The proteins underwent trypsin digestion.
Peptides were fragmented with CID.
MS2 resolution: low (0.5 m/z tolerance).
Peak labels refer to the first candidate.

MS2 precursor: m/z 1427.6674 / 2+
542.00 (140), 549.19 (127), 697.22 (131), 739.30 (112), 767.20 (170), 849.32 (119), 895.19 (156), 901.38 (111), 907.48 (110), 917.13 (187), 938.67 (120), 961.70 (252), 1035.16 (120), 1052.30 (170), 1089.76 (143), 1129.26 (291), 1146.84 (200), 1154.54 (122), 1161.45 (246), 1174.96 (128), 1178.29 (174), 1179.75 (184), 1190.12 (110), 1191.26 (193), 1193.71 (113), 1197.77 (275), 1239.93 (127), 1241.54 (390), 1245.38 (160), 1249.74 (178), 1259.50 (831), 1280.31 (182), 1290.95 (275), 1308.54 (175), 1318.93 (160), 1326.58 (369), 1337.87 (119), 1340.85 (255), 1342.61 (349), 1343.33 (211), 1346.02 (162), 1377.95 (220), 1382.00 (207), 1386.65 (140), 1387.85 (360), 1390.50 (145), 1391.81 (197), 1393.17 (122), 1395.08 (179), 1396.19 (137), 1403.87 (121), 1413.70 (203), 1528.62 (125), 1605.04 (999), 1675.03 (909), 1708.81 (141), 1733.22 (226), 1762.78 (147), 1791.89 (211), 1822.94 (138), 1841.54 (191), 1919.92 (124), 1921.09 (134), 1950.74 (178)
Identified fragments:
  901.38 y7
  907.48 a10
  1161.45 b12-H2O
  1241.54 y10
  1308.54 b13-H2O
  1326.58 b13
  1342.61 y11
  1413.70 y12
  1528.62 y13
  1708.81 b17-H2O
  1919.92 y16
  1921.09 y16 isotope
Best match: ATN[+0.9840]GDTFLGGEDFDATLLNYLVSEYK
Estimated confidence: tentative, 55%